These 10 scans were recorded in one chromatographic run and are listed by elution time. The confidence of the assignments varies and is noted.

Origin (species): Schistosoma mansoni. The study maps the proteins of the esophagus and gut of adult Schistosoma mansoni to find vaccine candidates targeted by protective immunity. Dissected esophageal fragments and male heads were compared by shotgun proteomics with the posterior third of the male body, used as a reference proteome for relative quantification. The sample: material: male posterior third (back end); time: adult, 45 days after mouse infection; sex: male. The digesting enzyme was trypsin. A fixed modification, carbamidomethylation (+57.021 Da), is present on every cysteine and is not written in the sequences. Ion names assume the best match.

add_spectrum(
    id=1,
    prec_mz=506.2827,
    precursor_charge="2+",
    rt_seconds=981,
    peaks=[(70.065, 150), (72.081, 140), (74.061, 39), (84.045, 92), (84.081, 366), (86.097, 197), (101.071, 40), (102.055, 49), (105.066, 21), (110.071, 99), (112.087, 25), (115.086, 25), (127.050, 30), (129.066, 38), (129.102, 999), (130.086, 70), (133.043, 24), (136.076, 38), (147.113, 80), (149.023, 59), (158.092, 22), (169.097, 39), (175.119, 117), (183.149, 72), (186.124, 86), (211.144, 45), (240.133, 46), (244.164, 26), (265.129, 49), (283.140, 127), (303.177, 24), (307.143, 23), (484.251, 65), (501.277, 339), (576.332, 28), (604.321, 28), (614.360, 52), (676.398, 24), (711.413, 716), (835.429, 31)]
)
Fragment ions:
ion	m/z
y1 +R	175.119
y5	501.277
y6 +L	614.360
y7 +P	711.413
y1-NH3	158.092
y5-NH3	484.251
b3-H2O	283.140
int PAA	240.133
P immonium	70.065
K-NH3 immonium	84.081
L/I immonium	86.097
R-NH3 immonium	112.087
Peptide matches:
1) N(deam)GKPLPAASR	85%

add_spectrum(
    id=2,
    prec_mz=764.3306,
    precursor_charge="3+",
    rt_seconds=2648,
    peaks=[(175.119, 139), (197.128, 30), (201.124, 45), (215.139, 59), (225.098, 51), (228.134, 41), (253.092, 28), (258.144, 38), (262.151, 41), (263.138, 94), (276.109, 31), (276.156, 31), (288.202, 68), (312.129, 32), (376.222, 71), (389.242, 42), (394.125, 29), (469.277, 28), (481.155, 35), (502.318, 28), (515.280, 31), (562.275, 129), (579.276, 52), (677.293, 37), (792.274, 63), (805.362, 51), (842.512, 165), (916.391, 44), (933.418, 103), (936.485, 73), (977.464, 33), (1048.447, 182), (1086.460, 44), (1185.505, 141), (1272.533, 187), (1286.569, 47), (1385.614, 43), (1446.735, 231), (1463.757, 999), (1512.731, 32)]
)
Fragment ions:
ion	m/z
y1 +R	175.119
y2 +S	262.151
y4 +YH	562.275
y5 +D	677.293
y6 +Q	805.362
y7 +Q	933.418
y8 +D	1048.447
y9 +H	1185.505
y10 +S	1272.533
y11 +I	1385.614
b3 +SSH	312.129
b7	792.274
y7-NH3	916.391
int DYD	394.125
int SDYD	481.155
Peptide matches:
1) SSHSDYDIISHDQQDYHSR selected as M+1	99%

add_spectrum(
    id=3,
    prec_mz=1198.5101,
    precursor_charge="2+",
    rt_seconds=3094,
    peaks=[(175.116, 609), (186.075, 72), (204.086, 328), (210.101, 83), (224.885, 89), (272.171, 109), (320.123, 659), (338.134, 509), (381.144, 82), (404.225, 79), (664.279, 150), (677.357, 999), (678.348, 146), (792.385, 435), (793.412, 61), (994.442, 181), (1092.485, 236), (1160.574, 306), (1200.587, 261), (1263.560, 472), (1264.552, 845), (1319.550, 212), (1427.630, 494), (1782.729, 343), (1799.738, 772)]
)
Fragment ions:
ion	m/z
y1 +R	175.116
y6	677.357
y7 +D	792.385
y10 +AND	1092.485
y12 +GN	1263.560
b3 +SSY	338.134
b3-H2O	320.123
Peptide matches:
1) SSYMKDEQYGNANDDNSSTLR selected as M+1	45%
2) SSYMKDEQYGN(deam)ANDDNSSTLR	35%
3) SSYMKDEQ(deam)YGNANDDNSSTLR	10%

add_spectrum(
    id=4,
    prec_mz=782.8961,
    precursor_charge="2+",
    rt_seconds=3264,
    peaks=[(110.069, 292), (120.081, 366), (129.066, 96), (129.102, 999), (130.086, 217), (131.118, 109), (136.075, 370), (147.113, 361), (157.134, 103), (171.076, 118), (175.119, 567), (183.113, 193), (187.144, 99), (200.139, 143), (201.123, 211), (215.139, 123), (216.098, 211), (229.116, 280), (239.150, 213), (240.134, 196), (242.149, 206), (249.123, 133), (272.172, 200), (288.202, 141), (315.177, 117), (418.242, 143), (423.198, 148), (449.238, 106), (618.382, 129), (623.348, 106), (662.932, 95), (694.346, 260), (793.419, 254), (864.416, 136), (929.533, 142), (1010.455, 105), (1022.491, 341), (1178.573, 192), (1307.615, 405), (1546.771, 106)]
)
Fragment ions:
ion	m/z
y1 +R	175.119
y4 +TAA	418.242
y6 +FE	694.346
y7 +V	793.419
y9 +ND	1022.491
y11 +GV	1178.573
y12 +E	1307.615
b2-H2O	239.150
b2-NH3	240.134
F immonium	120.081
Peptide matches:
1) QKEGVNDVFETAAR selected as M+1	99%

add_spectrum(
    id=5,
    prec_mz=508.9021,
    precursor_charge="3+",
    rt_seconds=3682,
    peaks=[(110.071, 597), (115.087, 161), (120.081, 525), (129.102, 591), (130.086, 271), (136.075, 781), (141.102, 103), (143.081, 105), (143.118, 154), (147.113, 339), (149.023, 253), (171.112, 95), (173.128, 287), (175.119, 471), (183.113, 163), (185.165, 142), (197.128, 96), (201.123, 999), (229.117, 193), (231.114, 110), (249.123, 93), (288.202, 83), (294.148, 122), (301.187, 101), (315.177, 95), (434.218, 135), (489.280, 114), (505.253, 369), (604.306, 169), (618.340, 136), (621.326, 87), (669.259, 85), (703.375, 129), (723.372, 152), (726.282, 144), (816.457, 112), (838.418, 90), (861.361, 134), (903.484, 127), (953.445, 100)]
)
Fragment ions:
ion	m/z
y1 +R	175.119
y3 +CV	434.218
y4 +A	505.253
y5 +I	618.340
y7 +GY	838.418
y8 +N(deam)	953.445
b6-H2O	669.259
b7-H2O	726.282
a2	249.123
H immonium	110.071
F immonium	120.081
Y immonium	136.075
Peptide matches:
1) EFTGHN(deam)GYIACVR	98%

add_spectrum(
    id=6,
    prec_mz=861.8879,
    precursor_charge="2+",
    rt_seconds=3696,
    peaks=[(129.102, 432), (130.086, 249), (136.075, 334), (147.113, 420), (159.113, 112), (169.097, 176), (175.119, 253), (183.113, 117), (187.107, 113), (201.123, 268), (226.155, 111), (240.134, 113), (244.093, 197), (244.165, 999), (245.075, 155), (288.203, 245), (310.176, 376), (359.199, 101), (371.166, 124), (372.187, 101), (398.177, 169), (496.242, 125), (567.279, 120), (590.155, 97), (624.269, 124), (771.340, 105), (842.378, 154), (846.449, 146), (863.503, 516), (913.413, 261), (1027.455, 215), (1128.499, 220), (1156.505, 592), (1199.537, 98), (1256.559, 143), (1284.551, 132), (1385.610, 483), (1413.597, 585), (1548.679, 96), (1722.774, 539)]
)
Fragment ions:
ion	m/z
y1 +K	147.113
y2 +Y	310.176
y4 +GE	496.242
y5 +A	567.279
b4	398.177
b6 +PE	624.269
b7 +F	771.340
b8 +A	842.378
b9 +A	913.413
b10 +N	1027.455
b11 +E	1156.505
b13 +AG	1284.551
b14 +E	1413.597
y1-H2O	129.102
y1-NH3	130.086
a11	1128.499
a13	1256.559
a14	1385.610
p	1722.774
Y immonium	136.075
Peptide matches:
1) SN(-nh3)GRPEFAANEAGEYK	70%

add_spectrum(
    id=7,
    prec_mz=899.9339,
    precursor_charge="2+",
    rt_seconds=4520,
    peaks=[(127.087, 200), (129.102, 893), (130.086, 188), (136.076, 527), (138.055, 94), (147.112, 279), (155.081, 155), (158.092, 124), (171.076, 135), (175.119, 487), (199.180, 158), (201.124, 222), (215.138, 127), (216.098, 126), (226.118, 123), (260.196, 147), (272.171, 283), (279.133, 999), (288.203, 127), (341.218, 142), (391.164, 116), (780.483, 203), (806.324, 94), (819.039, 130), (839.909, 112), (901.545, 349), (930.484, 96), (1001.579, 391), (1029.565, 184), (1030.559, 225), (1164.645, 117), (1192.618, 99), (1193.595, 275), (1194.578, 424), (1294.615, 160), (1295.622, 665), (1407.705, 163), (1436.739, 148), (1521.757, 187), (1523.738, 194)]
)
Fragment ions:
ion	m/z
y1 +R	175.119
y12	1294.615
y13 +I	1407.705
b3 +M(ox)KD	391.164
y1-NH3	158.092
y12 13C	1295.622
Peptide matches:
1) M(ox)KDITGCVCLVTGATR selected as M+1	75%

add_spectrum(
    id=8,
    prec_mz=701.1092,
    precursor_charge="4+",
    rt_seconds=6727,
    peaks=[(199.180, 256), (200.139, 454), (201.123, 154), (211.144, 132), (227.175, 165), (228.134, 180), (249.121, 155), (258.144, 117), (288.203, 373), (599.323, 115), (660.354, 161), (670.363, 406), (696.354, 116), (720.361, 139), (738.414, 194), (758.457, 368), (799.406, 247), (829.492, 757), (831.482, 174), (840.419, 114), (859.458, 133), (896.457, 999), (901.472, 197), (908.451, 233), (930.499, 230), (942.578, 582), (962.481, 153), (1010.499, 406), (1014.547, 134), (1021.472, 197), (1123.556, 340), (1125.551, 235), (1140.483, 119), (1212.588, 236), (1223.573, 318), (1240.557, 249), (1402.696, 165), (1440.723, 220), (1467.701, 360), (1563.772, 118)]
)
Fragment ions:
ion	m/z
y2 +IR	288.203
y5 +SSH	599.323
y6 +A	670.363
y8 +PE	896.457
y9 +N	1010.499
b2 +NI	228.134
b7	799.406
b11	1223.573
b13 +PF	1467.701
a2	200.139
p-H2O++++	696.354
Peptide matches:
1) NISAYHIHTEGPFPIINPEASSHIR selected as M+1	90%

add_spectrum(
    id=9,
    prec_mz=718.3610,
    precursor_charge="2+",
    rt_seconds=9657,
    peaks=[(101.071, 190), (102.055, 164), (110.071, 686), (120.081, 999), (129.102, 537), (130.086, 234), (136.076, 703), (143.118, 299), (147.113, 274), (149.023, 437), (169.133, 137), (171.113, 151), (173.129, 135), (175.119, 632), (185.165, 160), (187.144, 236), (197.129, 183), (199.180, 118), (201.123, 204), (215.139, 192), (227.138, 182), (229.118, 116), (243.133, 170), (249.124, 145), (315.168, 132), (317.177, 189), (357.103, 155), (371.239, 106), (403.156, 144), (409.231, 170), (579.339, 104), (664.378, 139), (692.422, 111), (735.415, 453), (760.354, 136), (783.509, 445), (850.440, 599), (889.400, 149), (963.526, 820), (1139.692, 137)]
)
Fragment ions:
ion	m/z
y1 +R	175.119
y6	664.378
y7 +A	735.415
y8 +D	850.440
y9 +L	963.526
b4-NH3	357.103
F immonium	120.081
Peptide matches:
1) N(deam)GSNVLDAFTAAVR	65%
2) NGSN(deam)VLDAFTAAVR	20%

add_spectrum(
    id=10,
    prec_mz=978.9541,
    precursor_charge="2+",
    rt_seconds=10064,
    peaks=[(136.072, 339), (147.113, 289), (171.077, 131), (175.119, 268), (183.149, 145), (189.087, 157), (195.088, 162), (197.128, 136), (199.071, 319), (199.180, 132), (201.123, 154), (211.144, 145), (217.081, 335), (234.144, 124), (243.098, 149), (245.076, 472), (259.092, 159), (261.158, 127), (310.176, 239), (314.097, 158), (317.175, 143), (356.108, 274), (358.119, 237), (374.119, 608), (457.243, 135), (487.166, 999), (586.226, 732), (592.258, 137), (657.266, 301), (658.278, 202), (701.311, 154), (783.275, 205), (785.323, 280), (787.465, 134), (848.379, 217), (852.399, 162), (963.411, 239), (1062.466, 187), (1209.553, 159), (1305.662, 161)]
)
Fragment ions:
ion	m/z
y1 +K	147.113
y2 +S	234.144
y5 +END	592.258
y7 +FI	852.399
Peptide matches:
1) NFM(ox)QDPLEIFIENDSK selected as M+1	40%
2) NFMQDP(ox)LEIFIENDSK selected as M+1	5%